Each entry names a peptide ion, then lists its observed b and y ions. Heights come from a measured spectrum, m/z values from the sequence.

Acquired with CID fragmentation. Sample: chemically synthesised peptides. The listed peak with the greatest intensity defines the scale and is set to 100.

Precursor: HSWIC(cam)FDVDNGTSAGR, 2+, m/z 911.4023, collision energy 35
303.178 2 y3+
390.210 7 y4+
411.178 13 b3+
491.257 3 y5+
496.226 7 y10++
524.262 22 b4+
548.279 11 y6+
637.767 1 b10++
649.775 2 y12++
662.322 81 y7+
666.277 4 b11++
684.292 12 b5+
706.317 3 y13++
760.317 3 b13++
777.349 37 y8+
799.357 4 y14++
824.346 2 b15++
831.361 18 b6+
842.873 3 y15++
876.417 66 y9+
946.388 33 b7+
991.444 38 y10+
1045.456 20 b8+
1138.512 44 y11+
1160.483 44 b9+
1274.526 8 b10+
1298.543 100 y12+
1331.547 3 b11+
1411.627 59 y13+
1432.595 4 b12+
1519.627 1 b13+
1590.664 2 b14+
1597.706 66 y14+
1647.686 2 b15+
1684.738 16 y15+

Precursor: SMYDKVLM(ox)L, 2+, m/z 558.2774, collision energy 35
219.080 14 b2+
279.137 14 y2+
313.136 3 b5++
382.143 6 b3+
392.221 8 y3+
419.212 2 b7++
449.241 11 y7++
491.290 3 y4+
492.730 100 b8++
497.170 5 b4+
514.761 11 y8++
619.385 4 y5+
625.265 2 b5+
724.333 7 b6+
734.412 14 y6+
837.417 20 b7+
897.475 56 y7+
984.453 10 b8+

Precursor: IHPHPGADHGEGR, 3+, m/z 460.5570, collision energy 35
251.150 20 b2+
448.204 6 y9++
555.263 2 y5+
565.260 100 y11++
895.402 10 y9+

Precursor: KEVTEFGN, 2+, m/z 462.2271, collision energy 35
133.061 6 y1+
190.082 29 y2+
258.145 9 b2+
337.151 80 y3+
357.213 78 b3+
367.690 4 b6++
396.200 10 b7++
466.193 2 y4+
567.241 72 y5+
587.304 100 b5+
666.309 16 y6+
734.372 80 b6+
791.393 68 b7+
795.352 6 y7+

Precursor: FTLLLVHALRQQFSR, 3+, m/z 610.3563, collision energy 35
249.123 4 b2+
333.172 1 y5++
362.207 4 b3+
411.222 4 y6++
448.274 1 b8++
467.764 6 y7++
475.292 8 b4+
503.283 13 y8++
537.278 1 y4+
571.812 28 y9++
582.866 5 b10++
588.376 7 b5+
621.347 33 y10++
646.896 1 b11++
665.337 2 y5+
677.889 50 y11++
687.444 2 b6+
710.925 1 b12++
734.431 70 y12++
790.973 100 y13++
824.503 2 b7+
827.975 3 b14++
841.497 20 y14++
895.540 1 b8+

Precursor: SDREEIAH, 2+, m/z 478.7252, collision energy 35
156.077 43 y1+
203.066 1 b2+
227.114 12 y2+
340.198 5 y3+
359.167 2 b3+
377.696 34 y6++
401.190 2 b7++
435.209 2 y7++
469.241 32 y4+
488.210 2 b4+
598.283 2 y5+
617.253 25 b5+
730.337 22 b6+
801.374 100 b7+

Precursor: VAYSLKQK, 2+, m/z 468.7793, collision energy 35
147.113 4 y1+
171.113 14 b2+
275.171 5 y2+
334.176 4 b3+
383.727 100 y6++
395.727 3 b7++
403.266 12 y3+
419.245 51 y7++
421.208 4 b4+
516.350 16 y4+
534.292 5 b5+
603.382 36 y5+
662.387 3 b6+
766.446 57 y6+
790.446 10 b7+
837.483 8 y7+

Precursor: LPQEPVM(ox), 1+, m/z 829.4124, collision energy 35
265.122 8 y2+
339.203 4 b3+
362.174 100 y3+
468.245 85 b4+
491.217 17 y4+
565.298 6 b5+
619.276 16 y5+
664.366 85 b6+
716.328 35 y6+

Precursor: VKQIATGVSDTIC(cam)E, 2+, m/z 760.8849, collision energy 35
228.171 1 b2+
308.091 63 y2+
356.229 4 b3+
399.248 9 b8++
421.175 6 y3+
442.764 3 b9++
469.313 24 b4+
522.223 12 y4+
540.350 42 b5+
550.801 4 b11++
607.343 3 b12++
637.250 9 y5+
641.398 34 b6+
687.358 34 b13++
698.420 15 b7+
711.351 7 y13++
724.282 90 y6+
797.488 91 b8+
823.350 4 y7+
880.372 23 y8+
884.520 11 b9+
981.419 64 y9+
999.547 14 b10+
1052.456 44 y10+
1100.595 11 b11+
1165.541 3 y11+
1213.679 100 b12+
1293.599 7 y12+
1373.709 2 b13+

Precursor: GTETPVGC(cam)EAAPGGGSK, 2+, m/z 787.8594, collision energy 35
348.188 2 y4+
389.167 11 b4+
405.209 3 y5+
495.719 2 y11++
502.262 100 y6+
545.253 2 y12++
573.299 26 y7+
585.288 11 b6+
593.780 82 y13++
642.309 6 b7+
644.336 59 y8+
708.825 8 y15++
759.349 4 y16++
773.379 14 y9+
802.340 4 b8+
931.383 5 b9+
933.409 10 y10+
990.431 37 y11+
1002.420 10 b10+
1073.457 48 b11+
1089.499 5 y12+
1170.510 2 b12+
1186.552 63 y13+
1287.600 5 y14+
1341.574 2 b15+
1428.606 2 b16+

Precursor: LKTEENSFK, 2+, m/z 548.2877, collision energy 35
242.186 22 b2+
294.181 1 y2+
343.234 3 b3+
381.213 1 y3+
472.277 3 b4+
491.746 22 y8++
495.256 8 y4+
601.319 4 b5+
624.299 8 y5+
753.341 15 y6+
802.394 1 b7+
854.389 100 y7+
949.463 8 b8+